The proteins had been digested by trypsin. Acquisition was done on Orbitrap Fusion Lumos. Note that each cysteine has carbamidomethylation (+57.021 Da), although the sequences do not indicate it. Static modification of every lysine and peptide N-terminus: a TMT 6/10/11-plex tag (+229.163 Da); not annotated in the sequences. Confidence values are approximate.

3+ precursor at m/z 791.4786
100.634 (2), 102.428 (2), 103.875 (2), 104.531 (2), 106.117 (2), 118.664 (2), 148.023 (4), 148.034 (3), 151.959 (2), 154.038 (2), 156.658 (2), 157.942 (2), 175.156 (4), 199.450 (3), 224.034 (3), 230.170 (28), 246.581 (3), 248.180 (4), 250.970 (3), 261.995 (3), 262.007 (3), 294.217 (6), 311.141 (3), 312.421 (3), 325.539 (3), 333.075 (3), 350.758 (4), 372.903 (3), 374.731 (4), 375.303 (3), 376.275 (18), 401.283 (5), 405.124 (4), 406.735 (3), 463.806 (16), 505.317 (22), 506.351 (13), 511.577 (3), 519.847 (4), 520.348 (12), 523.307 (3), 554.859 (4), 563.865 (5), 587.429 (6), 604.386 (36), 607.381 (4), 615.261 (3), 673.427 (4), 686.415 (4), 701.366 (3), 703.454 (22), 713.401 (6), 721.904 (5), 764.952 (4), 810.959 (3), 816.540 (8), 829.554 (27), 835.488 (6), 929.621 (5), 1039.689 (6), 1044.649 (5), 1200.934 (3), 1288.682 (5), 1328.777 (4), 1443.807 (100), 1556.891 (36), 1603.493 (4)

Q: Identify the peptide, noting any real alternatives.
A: KLEPISSDDLLVVEK
Certainty: 99%

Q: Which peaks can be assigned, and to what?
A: 230.170 cleaved tag | 294.217 b1^2+ | 350.758 b2^2+ | 376.275 y1 | 405.124 SSDD internal | 463.806 b4^2+ | 505.317 y2 | 520.348 b5^2+ | 554.859 b6-H2O^2+ | 563.865 b6^2+ | 587.429 b1 | 604.386 y3 | 607.381 b7^2+ | 615.261 PISSDD internal | 703.454 y4 | 713.401 b9-H2O^2+ | 816.540 y5 | 829.554 b3 | 835.488 b11^2+ | 929.621 y6 | 1039.689 b5 | 1044.649 y7 | 1328.777 b8 | 1443.807 b9 | 1556.891 b10